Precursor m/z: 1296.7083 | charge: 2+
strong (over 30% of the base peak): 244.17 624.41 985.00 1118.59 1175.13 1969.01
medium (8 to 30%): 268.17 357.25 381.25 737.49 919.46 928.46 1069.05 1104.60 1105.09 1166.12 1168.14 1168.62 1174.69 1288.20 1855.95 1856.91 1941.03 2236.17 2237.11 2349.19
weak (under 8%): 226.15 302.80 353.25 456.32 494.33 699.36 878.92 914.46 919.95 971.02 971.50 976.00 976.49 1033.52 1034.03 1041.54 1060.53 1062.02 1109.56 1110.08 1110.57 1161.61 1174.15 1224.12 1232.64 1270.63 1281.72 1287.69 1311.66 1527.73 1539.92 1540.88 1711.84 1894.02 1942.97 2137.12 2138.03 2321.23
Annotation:
ion	m/z
y2 +PK	244.17
y3 +I	357.25
y4 +V	456.32
y6 +PA	624.41
y7 +I	737.49
y12	1281.72
y17	1894.02
y22++	1168.14
y23++ +E	1232.64
b7	699.36
b12	1311.66
b14 +SE	1527.73
b16++ +QT	878.92
b17 +V	1855.95
b17++	928.46
b18 +I	1969.01
b18++	985.00
b19++ +P	1033.52
b20 +A	2137.12
b20++	1069.05
b21 +V	2236.17
b21++	1118.59
b22++ +I	1175.13
y2-H2O	226.15
y23-NH3++	1224.12
b17-H2O++	919.46
b17-NH3++	919.95
b18-H2O++	976.00
b18-NH3++	976.49
b20-NH3++	1060.53
b21-H2O++	1109.56
b21-NH3++	1110.08
b22-H2O++	1166.12
precursor-H2O++	1287.69
precursor-NH3++	1288.20
PAV internal	268.17
VIPA internal	381.25
Possible sequences:
1. KEGPVTSPPFRDSEQTVIPAVIPK 0.99
Modified residues: none | Chemical formula: C117H190N30O36 | Calculated mass: 2591.3959 Da | Intensity explained: 79% | Backbone bonds with an ion: 12 of 23 | From protein: Serine/threonine-protein kinase WNK1 (Wnk1, P83741)

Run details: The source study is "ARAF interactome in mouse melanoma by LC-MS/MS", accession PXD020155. The sample is from Mus musculus. Sample details: strain: NRAS-mutated mouse melanoma cells; material: cultured melanoma cells; medium: HAM F-12 with 10% fetal bovine serum; extract: anti-ARAF immunoprecipitation, on-bead tryptic digest. The peptides come from proteins digested with trypsin. Mass spectrometer: Q Exactive HF-X. Fragmentation method: HCD.